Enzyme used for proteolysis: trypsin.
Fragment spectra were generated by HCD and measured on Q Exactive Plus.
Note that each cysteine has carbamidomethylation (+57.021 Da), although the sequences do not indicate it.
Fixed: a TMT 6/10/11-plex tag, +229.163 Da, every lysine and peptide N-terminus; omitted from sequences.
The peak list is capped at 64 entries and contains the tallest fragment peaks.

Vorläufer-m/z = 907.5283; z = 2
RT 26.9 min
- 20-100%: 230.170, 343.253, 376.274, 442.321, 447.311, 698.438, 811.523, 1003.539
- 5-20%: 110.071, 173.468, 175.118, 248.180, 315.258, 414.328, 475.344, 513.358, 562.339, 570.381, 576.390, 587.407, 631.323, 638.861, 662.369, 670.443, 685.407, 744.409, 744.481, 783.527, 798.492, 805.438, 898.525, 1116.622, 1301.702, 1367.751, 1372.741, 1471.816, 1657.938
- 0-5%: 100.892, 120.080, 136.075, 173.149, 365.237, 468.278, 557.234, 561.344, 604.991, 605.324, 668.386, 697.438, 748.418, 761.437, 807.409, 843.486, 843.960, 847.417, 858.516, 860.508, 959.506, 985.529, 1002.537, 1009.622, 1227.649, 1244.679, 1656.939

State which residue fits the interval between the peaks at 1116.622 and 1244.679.
A residue mass of 128.059, that of glutamine (Q), matches the observed gap of 128.057.

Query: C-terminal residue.
The residue is lysine (K).

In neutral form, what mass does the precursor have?
Result 1813.042 Da; calc: (m/z − 1.00728) × 2.

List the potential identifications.
1) LVAGQIPTGWDAK (almost certain, 99%)

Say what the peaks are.
intact tag at 230.170, a1 at 315.258, b1 at 343.253, y1 at 376.274, a2 at 414.328, b2 at 442.321, y2 at 447.311, b3 at 513.358, internal-PTGWD at 557.234, y3 at 562.339, b4 at 570.381, a5 at 670.443, b5 at 698.438, y4 at 748.418, a6 at 783.527, y5 at 805.438, b6 at 811.523, prec-H2O 2+ at 898.525, y7-H2O at 985.529, y7 at 1003.539, b8 at 1009.622, y8 at 1116.622, y9-NH3 at 1227.649, y9 at 1244.679, y10 at 1301.702, b11 at 1367.751, y11 at 1372.741, y12 at 1471.816